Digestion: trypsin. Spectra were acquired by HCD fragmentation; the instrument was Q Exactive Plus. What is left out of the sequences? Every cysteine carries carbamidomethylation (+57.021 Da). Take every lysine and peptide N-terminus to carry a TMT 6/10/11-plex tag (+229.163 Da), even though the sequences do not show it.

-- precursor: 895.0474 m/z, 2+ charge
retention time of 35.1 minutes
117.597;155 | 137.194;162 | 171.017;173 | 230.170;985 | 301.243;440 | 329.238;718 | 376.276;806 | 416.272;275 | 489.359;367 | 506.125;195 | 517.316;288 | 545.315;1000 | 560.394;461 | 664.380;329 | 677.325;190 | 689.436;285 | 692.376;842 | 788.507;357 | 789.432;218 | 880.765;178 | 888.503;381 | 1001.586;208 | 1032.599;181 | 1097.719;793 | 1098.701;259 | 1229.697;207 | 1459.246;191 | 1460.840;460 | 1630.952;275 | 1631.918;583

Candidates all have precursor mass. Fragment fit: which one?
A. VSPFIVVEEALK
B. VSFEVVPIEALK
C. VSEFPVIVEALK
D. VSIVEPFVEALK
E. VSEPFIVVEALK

C; VSEFPVIVEALK.

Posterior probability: 99%
Ions assigned: 545.315 = b3 | 230.170 = intact tag | 692.376 = b4 | 376.276 = y1 | 1097.719 = y8 | 329.238 = b1 | 560.394 = y3 | 1460.840 = y11 | 301.243 = a1 | 888.503 = b6 | 489.359 = y2 | 788.507 = y5 | 517.316 = a3 | 689.436 = y4 | 416.272 = b2 | 789.432 = b5 | 1001.586 = b7 | 1229.697 = b9